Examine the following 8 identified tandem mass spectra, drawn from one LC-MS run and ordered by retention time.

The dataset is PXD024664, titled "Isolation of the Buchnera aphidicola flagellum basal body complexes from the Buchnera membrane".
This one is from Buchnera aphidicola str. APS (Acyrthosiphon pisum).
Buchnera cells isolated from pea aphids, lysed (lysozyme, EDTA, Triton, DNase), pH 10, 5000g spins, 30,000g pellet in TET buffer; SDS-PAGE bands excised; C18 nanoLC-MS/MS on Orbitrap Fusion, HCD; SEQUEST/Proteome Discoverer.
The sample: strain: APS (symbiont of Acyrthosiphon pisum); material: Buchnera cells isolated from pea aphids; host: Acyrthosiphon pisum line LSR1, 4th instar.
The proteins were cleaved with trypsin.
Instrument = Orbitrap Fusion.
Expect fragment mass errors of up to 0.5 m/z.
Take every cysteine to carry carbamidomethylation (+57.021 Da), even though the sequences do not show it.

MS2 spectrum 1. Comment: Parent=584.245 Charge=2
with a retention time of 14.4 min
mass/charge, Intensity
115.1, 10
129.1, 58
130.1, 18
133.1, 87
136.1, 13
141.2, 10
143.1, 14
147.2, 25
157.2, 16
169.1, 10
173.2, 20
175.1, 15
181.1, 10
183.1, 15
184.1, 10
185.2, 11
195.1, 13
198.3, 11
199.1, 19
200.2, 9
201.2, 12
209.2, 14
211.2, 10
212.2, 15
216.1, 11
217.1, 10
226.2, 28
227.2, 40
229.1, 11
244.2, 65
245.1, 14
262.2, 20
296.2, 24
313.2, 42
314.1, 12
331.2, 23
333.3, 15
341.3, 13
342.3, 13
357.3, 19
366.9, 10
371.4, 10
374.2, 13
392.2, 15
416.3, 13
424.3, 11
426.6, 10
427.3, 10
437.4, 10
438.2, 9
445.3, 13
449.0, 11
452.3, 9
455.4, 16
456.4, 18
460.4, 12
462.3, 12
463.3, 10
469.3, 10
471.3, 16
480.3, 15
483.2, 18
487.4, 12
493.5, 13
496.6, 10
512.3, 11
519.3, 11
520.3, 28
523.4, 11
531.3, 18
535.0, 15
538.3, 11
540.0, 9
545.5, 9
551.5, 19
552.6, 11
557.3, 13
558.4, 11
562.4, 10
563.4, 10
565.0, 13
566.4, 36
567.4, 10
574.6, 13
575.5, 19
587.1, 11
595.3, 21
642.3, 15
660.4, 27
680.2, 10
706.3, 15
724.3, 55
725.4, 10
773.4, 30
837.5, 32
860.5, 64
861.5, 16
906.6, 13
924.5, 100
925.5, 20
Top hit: DQSIEDM[+15.9949]ADK
How sure: 99%
Cleavages seen: 8 of 9
Fragment matches:
ion	m/z
y8	924.5
b2	244.2
y1-18	129.1
y6	724.3
b3-18	313.2
b2-17	227.2
y7	837.5
b2-18	226.2
y1	147.2
b3	331.2
y5	595.3
y2	262.2
y8 iso1	925.5
p-18^2	575.5
y3	333.3
y4	480.3
a4	416.3
y4-18	462.3
a2	216.1
b4-17	427.3
y6 iso1	725.4

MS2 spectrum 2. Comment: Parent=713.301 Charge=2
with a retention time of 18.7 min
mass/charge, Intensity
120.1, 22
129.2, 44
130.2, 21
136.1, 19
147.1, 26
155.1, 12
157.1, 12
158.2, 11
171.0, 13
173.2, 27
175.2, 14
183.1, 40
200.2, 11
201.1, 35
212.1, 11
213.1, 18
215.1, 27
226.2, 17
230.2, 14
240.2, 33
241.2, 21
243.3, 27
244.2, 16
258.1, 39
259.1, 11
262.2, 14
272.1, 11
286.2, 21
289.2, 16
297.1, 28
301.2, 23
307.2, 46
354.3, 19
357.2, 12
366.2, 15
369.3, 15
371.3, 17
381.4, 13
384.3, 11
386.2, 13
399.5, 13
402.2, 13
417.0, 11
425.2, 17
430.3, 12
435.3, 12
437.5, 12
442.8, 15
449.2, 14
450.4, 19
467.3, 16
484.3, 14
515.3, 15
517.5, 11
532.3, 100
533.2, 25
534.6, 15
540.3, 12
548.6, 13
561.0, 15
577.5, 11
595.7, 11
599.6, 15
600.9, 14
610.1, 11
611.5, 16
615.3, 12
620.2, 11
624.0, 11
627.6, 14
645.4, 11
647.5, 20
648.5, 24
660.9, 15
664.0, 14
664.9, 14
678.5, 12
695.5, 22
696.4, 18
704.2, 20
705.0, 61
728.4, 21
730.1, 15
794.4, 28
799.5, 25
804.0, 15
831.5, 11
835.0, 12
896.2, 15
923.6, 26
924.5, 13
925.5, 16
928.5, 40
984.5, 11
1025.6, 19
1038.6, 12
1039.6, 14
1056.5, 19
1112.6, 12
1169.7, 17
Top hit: EANSTEFDPQCK
How sure: 99%
Cleavages seen: 8 of 11
Fragment matches:
ion	m/z
y4	532.3
y2	307.2
y1-18	129.2
b2-18	183.1
b2	201.1
b3-18	297.1
y6	794.4
a2	173.2
y7	923.6
y1	147.1
y4 iso1	533.2
imm. F	120.1
y2-18	289.2
y4-17	515.3
y7 iso1	924.5
b4	402.2
y3	435.3
b6-17	615.3

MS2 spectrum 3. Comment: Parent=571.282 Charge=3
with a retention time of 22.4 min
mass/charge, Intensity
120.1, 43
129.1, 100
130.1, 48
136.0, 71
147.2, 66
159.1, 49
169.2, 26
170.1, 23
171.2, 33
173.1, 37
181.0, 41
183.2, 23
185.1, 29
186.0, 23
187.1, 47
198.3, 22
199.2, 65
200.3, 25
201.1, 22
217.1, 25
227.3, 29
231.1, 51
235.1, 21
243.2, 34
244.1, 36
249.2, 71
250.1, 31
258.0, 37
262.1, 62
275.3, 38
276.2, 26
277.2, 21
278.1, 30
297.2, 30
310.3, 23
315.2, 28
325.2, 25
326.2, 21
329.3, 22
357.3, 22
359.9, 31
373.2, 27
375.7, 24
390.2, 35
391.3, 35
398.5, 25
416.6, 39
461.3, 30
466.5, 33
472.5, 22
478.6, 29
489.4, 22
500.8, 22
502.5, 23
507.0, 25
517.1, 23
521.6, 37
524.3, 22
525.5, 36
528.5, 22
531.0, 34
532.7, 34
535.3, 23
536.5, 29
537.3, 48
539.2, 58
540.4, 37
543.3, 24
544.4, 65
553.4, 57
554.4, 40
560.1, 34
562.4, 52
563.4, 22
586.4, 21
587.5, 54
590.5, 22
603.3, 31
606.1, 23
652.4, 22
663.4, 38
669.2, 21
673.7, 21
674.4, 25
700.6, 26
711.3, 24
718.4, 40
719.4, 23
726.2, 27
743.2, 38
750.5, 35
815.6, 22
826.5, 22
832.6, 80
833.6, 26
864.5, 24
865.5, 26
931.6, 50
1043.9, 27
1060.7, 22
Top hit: NM[+15.9949]NYLEVNDNTIKK
How sure: 99%
Cleavages seen: 10 of 13
Fragment matches:
ion	m/z
y1-18	129.1
y7	832.6
imm. Y	136.0
y1	147.2
b2	262.1
b4	539.2
y10^2	587.5
y8	931.6
y6	718.4
y2	275.3
b2-18	244.1
y9^2	531.0
y8^2	466.5
y5 or b10-18^2	603.3
y12^2	726.2
y7 iso1	833.6
y9	1060.7
b5	652.4
y4	489.4
y11^2	669.2
y5-17	586.4

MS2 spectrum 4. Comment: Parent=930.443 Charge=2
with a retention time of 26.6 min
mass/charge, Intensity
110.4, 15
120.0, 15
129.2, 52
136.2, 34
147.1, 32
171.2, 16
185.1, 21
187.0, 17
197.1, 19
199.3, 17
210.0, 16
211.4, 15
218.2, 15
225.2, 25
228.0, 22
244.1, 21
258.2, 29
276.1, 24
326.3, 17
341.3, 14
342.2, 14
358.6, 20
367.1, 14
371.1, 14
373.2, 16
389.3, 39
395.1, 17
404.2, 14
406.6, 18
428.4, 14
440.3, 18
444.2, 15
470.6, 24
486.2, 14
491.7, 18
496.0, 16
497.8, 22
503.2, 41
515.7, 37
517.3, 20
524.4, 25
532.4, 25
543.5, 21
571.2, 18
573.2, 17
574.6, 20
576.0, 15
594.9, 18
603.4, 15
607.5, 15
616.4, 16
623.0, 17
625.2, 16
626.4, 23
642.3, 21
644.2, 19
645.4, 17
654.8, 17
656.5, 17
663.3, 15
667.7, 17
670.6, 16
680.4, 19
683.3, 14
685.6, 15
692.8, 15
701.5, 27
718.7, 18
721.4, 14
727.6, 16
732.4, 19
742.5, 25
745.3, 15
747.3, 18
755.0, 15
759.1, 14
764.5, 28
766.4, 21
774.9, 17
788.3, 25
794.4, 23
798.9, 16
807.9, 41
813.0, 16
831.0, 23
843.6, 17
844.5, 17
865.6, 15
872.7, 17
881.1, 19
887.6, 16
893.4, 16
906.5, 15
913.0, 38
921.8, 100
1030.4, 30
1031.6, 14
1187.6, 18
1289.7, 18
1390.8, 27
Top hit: NMSHTESNELTLNLEK
How sure: 99%
Cleavages seen: 10 of 15
Fragment matches:
ion	m/z
p-18^2	921.8
y1-18	129.2
y14^2	807.9
y4	503.2
y3	389.3
b9^2	515.7
y1	147.1
b9	1030.4
y2-18	258.2
y13^2	764.5
y12	1390.8
y2	276.1
b2-18	228.0
b5	571.2
y11	1289.7
y5	616.4
a2	218.2
b6-17	683.3
y4-17	486.2

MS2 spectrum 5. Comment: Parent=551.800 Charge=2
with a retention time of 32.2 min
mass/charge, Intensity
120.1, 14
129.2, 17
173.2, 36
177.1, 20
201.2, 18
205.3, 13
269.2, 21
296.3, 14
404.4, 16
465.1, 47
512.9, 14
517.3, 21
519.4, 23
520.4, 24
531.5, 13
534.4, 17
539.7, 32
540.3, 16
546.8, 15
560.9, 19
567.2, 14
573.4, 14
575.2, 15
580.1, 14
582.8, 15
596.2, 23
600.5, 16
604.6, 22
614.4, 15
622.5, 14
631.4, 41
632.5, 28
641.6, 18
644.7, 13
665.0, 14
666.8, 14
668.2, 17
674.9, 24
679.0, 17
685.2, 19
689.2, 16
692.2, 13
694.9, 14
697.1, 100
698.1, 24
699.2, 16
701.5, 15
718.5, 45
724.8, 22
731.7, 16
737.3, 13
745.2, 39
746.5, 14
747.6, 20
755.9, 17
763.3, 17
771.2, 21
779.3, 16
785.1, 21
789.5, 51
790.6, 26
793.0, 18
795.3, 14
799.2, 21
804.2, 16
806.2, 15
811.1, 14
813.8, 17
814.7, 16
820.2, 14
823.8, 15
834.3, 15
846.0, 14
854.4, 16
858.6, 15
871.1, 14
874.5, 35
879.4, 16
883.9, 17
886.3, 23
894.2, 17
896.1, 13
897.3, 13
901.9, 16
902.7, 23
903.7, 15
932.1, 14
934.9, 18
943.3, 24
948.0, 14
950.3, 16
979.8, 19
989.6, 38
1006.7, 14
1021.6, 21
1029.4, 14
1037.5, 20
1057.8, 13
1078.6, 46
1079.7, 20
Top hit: ISLASPDMIR
How sure: 90%
Cleavages seen: 6 of 9
Fragment matches:
ion	m/z
y7	789.5
y6	718.5
y5	631.4
y9	989.6
a2	173.2
y7 iso1	790.6
y8	902.7
y4-17	517.3
b2	201.2
y4	534.4
y8 iso1	903.7
y5-17	614.4
b3-18	296.3

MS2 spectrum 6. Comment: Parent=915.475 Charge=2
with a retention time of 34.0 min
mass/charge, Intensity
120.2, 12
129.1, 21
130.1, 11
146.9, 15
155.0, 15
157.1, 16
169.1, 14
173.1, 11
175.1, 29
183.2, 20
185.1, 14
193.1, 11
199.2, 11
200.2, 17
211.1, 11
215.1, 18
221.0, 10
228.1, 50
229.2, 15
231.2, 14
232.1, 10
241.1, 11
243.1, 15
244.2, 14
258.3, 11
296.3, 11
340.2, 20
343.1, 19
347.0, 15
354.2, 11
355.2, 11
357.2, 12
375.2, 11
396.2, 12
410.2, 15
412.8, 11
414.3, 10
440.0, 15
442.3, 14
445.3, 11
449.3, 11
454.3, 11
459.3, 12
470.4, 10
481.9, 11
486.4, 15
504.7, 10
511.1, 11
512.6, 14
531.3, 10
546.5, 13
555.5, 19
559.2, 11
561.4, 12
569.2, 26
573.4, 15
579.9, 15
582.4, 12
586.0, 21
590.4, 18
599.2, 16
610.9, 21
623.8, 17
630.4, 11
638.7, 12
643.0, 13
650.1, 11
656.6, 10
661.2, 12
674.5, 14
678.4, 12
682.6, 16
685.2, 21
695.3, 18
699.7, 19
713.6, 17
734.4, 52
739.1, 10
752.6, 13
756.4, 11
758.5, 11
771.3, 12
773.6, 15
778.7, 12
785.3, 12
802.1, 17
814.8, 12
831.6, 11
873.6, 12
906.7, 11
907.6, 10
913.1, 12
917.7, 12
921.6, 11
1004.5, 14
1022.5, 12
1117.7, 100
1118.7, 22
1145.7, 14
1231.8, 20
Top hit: LNIEENPNTAPVYSIR
How sure: 99%
Cleavages seen: 7 of 15
Fragment matches:
ion	m/z
y10	1117.7
y6	734.4
b2	228.1
y1	175.1
y10 iso1	1118.7
y11	1231.8
b6-18	695.3
y14^2	802.1
a2	200.2
b5	599.2
y1-18	157.1
a4	442.3
b5-17	582.4
b2-17	211.1
y3	375.2
b4	470.4

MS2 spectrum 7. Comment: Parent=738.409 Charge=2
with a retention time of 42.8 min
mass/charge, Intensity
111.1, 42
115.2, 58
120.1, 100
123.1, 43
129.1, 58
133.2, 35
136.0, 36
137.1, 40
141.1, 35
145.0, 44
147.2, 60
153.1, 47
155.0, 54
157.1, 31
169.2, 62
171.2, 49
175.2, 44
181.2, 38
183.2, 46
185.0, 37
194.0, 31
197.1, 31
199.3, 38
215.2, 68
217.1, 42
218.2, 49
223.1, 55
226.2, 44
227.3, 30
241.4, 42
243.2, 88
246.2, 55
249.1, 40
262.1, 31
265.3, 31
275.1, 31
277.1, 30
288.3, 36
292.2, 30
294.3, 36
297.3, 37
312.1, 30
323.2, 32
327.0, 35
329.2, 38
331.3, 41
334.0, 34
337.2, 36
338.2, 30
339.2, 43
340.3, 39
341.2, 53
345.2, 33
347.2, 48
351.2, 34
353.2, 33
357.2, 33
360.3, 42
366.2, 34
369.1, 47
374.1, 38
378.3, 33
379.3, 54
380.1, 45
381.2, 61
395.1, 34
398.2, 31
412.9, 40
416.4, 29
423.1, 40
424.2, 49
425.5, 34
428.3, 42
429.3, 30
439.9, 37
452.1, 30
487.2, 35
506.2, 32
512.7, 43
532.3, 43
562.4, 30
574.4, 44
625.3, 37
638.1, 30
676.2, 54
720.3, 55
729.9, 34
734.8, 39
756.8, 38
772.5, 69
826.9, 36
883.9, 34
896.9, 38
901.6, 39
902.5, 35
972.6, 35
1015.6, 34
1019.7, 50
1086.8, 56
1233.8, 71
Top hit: LEFNAESIQLIAK
How sure: 99%
Cleavages seen: 8 of 12
Fragment matches:
ion	m/z
imm. F	120.1
b2	243.2
y11	1233.8
y7	772.5
a2	215.2
y1	147.2
y10	1086.8
y2	218.2
y3	331.3
y8	901.6
y9	972.6

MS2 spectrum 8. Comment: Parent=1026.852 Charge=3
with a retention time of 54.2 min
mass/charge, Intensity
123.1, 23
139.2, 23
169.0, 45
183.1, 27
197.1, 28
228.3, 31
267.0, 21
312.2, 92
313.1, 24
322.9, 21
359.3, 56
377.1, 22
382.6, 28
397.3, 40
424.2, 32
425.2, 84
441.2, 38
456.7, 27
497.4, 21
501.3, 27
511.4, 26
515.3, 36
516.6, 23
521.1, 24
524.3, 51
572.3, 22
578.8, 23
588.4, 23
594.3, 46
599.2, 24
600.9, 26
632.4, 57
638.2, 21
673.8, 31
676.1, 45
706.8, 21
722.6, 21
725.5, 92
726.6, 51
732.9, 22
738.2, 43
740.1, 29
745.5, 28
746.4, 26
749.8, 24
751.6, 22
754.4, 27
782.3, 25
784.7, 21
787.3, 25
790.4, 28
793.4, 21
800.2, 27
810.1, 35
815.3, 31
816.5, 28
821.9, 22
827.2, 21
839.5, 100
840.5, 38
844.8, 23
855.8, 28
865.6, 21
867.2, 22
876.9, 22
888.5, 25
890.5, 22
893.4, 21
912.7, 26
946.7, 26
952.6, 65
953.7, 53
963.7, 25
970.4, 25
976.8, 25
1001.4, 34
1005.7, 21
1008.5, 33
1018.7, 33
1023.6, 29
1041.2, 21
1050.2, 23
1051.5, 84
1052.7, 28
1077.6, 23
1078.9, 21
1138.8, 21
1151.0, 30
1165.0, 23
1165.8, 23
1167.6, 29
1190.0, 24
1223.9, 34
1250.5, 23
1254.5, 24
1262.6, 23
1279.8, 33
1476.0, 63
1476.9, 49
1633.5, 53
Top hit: INPVEDM[+15.9949]PYDENGIPVDIVLNPLGVPSR
How sure: 90%
Cleavages seen: 11 of 27
Fragment matches:
ion	m/z
y8	839.5
y7	725.5
y10	1051.5
y9	952.6
y14	1476.0
y3	359.3
y7 iso1	726.6
y14 iso1	1476.9
y14^2	738.2
y8 iso1	840.5
y5	515.3
y12	1279.8
b4	424.2
b7	815.3
b2	228.3
y10 iso1	1052.7
b18-18^2	1005.7
b14-18^2	793.4